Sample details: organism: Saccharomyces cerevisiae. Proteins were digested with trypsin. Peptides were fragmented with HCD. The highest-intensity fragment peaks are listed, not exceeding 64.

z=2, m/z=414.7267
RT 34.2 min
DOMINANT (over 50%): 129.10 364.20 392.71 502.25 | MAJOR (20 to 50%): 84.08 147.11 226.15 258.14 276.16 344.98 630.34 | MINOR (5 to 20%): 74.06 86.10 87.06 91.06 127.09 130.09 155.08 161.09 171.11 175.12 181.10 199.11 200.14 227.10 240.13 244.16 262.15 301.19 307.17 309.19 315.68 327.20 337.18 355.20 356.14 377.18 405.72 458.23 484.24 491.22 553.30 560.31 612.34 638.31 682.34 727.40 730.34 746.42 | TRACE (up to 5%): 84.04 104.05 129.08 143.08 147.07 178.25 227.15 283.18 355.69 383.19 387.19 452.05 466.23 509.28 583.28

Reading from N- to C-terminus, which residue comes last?
Residue: lysine (K).

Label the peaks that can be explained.
74.06: a1
84.04: imm. E-H2O
84.08: imm. K-NH3
129.10: y1-H2O
130.09: y1-NH3
147.11: y1
171.11: a2
181.10: b2-H2O
199.11: b2
226.15: internal PK
227.10: internal PE
258.14: y2-H2O
276.16: y2
307.17: y5-NH3^2
309.19: b3-H2O
315.68: y5^2
327.20: b3
355.20: y6-H2O^2
355.69: y6-NH3^2
356.14: internal PEE
364.20: y6^2
387.19: y3-H2O
405.72: precursor-H2O^2
484.24: y4-H2O
502.25: y4
553.30: b5
612.34: y5-H2O
630.34: y5
682.34: b6
727.40: y6

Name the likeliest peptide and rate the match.
TPKPEEK (95%)

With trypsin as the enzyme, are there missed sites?
Zero.

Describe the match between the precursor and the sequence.
Theory gives m/z 414.7267; the error is then 0.0 ppm.